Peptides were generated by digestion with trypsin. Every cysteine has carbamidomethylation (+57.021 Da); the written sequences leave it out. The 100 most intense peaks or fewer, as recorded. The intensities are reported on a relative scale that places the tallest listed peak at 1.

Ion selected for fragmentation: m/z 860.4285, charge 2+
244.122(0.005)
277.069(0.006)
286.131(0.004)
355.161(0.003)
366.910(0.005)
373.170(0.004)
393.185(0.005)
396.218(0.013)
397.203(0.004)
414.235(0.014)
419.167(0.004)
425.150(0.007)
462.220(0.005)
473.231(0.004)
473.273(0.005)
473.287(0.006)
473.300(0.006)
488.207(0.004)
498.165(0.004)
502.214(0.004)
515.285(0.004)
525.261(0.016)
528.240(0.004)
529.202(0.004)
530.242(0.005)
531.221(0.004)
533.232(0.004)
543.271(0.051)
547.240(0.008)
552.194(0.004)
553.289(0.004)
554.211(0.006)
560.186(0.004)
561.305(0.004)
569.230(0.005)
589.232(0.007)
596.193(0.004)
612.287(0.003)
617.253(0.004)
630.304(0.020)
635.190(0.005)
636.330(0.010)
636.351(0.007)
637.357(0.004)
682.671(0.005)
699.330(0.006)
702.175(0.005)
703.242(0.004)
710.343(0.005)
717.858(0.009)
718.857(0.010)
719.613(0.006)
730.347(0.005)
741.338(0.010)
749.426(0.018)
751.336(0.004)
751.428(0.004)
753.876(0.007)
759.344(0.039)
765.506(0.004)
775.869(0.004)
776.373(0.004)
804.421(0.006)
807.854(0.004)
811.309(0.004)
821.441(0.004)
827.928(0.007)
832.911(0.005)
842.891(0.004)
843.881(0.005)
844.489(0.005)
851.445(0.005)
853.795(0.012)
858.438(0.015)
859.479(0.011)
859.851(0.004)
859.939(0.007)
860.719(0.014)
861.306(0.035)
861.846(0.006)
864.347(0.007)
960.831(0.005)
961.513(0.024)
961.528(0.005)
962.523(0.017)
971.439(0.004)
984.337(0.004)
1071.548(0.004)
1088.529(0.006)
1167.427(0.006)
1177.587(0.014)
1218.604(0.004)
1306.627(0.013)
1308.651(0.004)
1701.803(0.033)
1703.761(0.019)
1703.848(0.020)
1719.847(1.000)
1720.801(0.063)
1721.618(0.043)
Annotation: [(473.287, "y4"), (636.351, "y5 +Y"), (749.426, "y6 +I"), (961.513, "y8 +PD"), (1177.587, "y10 +SE"), (1306.627, "y11 +E"), (717.858, "y12^2+ +K"), (414.235, "b4"), (543.271, "b5 +E"), (630.304, "b6 +S"), (759.344, "b7 +E"), (971.439, "b9 +PD"), (396.218, "b4-H2O"), (397.203, "b4-NH3"), (525.261, "b5-H2O"), (612.287, "b6-H2O"), (741.338, "b7-H2O"), (1719.847, "p"), (637.357, "y5 isotope"), (962.523, "y8 isotope")]
Call: GLDKESEPDIYNAIR
Certainty: fairly confident, 90%
Modified residues: none
Formula: C74H118N20O27
Theoretical neutral mass: 1718.8475 Da
Bonds covered: 8 of 14
Precursor neutral mass: 1718.842 Da
Peptide ends: one end was not made by the enzyme
Stretches of unproven order: G1-D3, P8-D9, N12-R15